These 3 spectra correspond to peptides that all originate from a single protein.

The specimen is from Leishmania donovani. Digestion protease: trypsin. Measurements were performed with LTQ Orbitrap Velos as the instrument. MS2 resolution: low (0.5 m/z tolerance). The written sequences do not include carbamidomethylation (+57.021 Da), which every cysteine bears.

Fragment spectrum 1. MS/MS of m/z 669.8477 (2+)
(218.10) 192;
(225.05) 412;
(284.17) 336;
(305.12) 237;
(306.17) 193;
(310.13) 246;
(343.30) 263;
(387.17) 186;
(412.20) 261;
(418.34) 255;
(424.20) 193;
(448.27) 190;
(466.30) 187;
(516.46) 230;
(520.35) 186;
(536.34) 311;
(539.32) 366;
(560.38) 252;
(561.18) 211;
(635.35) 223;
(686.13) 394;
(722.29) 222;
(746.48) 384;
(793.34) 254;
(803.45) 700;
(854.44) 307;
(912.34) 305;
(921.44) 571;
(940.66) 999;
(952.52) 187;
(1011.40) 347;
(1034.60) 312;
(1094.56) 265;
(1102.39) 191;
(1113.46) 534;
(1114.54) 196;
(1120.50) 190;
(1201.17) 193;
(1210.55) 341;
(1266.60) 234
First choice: PTEAHGWAALSAK - high, 99%
Ions assigned: {"y2": 218.10, "y3": 305.12, "y4": 418.34, "y6": 560.38, "y7": 746.48, "y8": 803.45, "y9": 940.66, "y10": 1011.40, "b5": 536.34, "b9": 921.44, "b10": 1034.60, "b3-H2O": 310.13}

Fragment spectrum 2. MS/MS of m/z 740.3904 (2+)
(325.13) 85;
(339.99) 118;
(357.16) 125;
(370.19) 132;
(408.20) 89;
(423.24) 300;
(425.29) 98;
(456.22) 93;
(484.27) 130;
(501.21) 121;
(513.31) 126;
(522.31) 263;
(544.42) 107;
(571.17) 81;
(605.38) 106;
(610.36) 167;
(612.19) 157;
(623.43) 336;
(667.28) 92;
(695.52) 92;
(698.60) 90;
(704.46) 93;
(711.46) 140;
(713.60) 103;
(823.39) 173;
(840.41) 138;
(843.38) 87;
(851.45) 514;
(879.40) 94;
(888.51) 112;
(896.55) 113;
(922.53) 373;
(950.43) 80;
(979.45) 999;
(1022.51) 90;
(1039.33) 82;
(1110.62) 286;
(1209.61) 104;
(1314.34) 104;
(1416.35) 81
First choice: LANAMGAEVTVFTR - high, 99%
Ions assigned: {"y3": 423.24, "y4": 522.31, "y5": 623.43, "y7": 851.45, "y8": 922.53, "y9": 979.45, "y10": 1110.62, "b4": 370.19, "b5": 501.21, "y5-H2O": 605.38, "y6-H2O": 704.46, "b5-NH3": 484.27, "b7-NH3": 612.19, "b9-NH3": 840.41}

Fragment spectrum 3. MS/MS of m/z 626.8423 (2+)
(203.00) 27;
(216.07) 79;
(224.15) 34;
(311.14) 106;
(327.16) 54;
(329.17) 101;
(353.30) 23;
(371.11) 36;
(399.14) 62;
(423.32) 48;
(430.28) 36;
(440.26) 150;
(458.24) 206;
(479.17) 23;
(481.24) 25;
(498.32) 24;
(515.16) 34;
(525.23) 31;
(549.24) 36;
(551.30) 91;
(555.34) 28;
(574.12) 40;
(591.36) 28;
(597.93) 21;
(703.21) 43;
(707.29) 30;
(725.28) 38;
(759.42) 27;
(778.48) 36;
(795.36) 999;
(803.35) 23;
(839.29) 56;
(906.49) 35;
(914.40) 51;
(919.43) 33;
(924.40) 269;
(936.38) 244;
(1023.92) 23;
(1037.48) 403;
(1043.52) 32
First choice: SKLEPFTFQR - high, 99%
Ions assigned: {"y4": 551.30, "y6": 795.36, "y7": 924.40, "y8": 1037.48, "b2": 216.07, "b3": 329.17, "b4": 458.24, "b5": 555.34, "b7": 803.35, "y7-H2O": 906.49, "b3-H2O": 311.14, "b4-H2O": 440.26, "a4": 430.28}

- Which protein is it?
  Alcohol dehydrogenase GroES-like domain family protein (CGC20_18380, A0A3Q8IEG7).

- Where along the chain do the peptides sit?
  PTEAHGWAALSAK (2-14), SKLEPFTFQR (15-24), LANAMGAEVTVFTR (195-208).

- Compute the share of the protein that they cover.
  Sequence coverage: 37/352 residues, 11%.